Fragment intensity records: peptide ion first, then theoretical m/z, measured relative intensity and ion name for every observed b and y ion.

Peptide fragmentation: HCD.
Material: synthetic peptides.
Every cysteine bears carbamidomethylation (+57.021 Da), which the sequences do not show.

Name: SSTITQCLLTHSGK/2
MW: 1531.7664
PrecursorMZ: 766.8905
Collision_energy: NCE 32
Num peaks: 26
147.113 9 y1
175.071 5 b2
204.134 8 y2
276.119 21 b3
291.166 27 y3
389.203 6 b4
428.225 36 y4
458.239 2 y8(2+)
490.251 5 b5
522.269 3 y9(2+)
529.273 36 y5
572.793 22 y10(2+)
629.335 11 y11(2+)
642.357 24 y6
679.858 11 y12(2+)
723.375 3 y13(2+)
755.441 18 y7
778.340 2 b7
891.424 2 b8
915.472 45 y8
1004.508 2 b9
1043.530 32 y9
1144.578 100 y10
1257.662 13 y11
1329.647 2 b12
1358.710 2 y12

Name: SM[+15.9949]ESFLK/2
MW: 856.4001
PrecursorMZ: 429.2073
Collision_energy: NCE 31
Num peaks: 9
147.113 93 y1
235.075 43 b2
260.197 53 y2
385.691 9 y6(2+)
407.265 20 y3
451.149 7 b4
494.297 43 y4
623.340 100 y5
770.375 10 y6

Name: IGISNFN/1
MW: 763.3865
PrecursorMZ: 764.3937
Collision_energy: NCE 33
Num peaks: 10
133.061 16 y1
171.113 32 b2
280.129 100 y2
284.197 15 b3
371.229 19 b4
394.172 12 y3
481.204 14 y4
485.272 21 b5
632.340 22 b6
651.310 7 y6

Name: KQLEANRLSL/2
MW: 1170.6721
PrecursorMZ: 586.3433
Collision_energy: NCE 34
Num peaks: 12
132.102 13 y1
219.134 10 y2
257.161 16 b2
370.245 10 b3
420.738 10 b7(2+)
477.280 6 b8(2+)
520.796 10 b9(2+)
602.362 10 y5
673.399 32 y6
802.442 58 y7
915.526 100 y8
1043.584 52 y9

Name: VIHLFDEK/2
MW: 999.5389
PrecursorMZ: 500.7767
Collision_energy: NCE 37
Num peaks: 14
147.113 54 y1
213.160 9 b2
276.155 94 y2
350.219 100 b3
391.182 32 y3
394.701 55 y6(2+)
451.243 4 y7(2+)
463.303 14 b4
538.251 71 y4
610.371 3 b5
651.335 65 y5
725.398 7 b6
788.394 45 y6
901.478 4 y7

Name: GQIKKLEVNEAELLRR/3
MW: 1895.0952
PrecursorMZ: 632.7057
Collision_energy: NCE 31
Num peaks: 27
175.119 20 y1
186.087 67 b2
279.198 7 y4(2+)
299.171 11 b3
331.220 1 y2
343.719 1 y5(2+)
379.238 11 y6(2+)
443.759 1 y7(2+)
444.304 1 y3
500.780 3 y8(2+)
550.315 14 y9(2+)
557.388 3 y4
570.325 1 b10(2+)
605.843 2 b11(2+)
614.836 19 y10(2+)
668.445 3 b6
671.378 64 y11(2+)
686.431 2 y5
726.906 7 b13(2+)
735.425 100 y12(2+)
757.468 2 y6
797.488 2 b7
799.473 73 y13(2+)
856.015 32 y14(2+)
861.499 5 b15(2+)
896.556 1 b8
1139.642 2 b10

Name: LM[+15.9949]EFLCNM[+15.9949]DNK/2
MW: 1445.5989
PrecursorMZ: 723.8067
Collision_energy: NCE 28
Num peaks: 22
147.113 7 y1
261.127 80 b2
261.156 22 y2
376.183 11 y3
390.169 56 b3
455.691 2 y7(2+)
523.218 12 y4
529.226 3 y8(2+)
537.238 32 b4
593.747 2 y9(2+)
637.261 32 y5
650.322 11 b5
667.265 23 y10(2+)
797.292 79 y6
810.352 4 b6
910.376 62 y7
924.395 2 b7
1057.444 51 y8
1071.431 2 b8
1186.487 100 y9
1300.501 1 b10
1333.522 3 y10

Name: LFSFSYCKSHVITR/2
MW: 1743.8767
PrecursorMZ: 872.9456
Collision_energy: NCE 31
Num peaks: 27
175.119 20 y1
261.160 37 b2
276.167 19 y2
348.192 25 b3
389.251 26 y3
488.319 16 y4
500.771 12 y8(2+)
582.292 15 b5
625.378 27 y5
625.819 37 y10(2+)
699.353 36 y11(2+)
712.410 60 y6
735.366 2 b12(2+)
742.869 100 y12(2+)
816.404 43 y13(2+)
840.505 39 y7
1000.536 67 y8
1033.481 3 b8
1120.513 7 b9
1163.599 48 y9
1250.631 65 y10
1257.572 5 b10
1356.641 10 b11
1397.699 19 y11
1469.725 6 b12
1484.731 38 y12
1570.772 4 b13

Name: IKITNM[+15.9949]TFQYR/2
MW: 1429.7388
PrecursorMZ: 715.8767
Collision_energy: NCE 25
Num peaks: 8
242.186 86 b2
355.270 43 b3
595.287 14 y9(2+)
659.335 71 y10(2+)
714.357 29 y5
975.435 29 y7
1076.483 86 y8
1189.567 100 y9

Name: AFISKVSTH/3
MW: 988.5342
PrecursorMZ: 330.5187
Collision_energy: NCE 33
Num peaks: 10
156.077 100 y1
219.113 5 b2
257.124 23 y2
286.164 4 y5(2+)
329.680 10 y6(2+)
344.156 41 y3
386.222 4 y7(2+)
443.225 34 y4
571.320 9 y5
658.352 26 y6

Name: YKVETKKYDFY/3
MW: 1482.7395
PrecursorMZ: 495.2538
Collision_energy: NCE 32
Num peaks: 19
182.081 100 y1
292.166 22 b2
329.150 13 y2
391.234 11 b3
439.261 3 b7(2+)
482.742 13 y7(2+)
520.277 6 b4
520.792 4 b8(2+)
547.264 3 y8(2+)
578.306 16 b9(2+)
596.798 25 y9(2+)
621.324 2 b5
651.840 19 b10(2+)
660.845 25 y10(2+)
735.335 5 y5
749.419 3 b6
863.430 2 y6
964.477 4 y7
1093.520 3 y8

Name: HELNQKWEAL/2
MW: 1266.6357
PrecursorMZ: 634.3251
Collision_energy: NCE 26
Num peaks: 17
132.102 17 y1
203.139 17 y2
267.109 67 b2
380.193 17 b3
468.738 25 b7(2+)
494.236 8 b4
518.261 17 y4
533.259 92 b8(2+)
568.778 100 b9(2+)
622.294 42 b5
646.356 8 y5
750.389 42 b6
888.457 17 y7
936.469 17 b7
1001.541 42 y8
1065.511 8 b8
1130.584 25 y9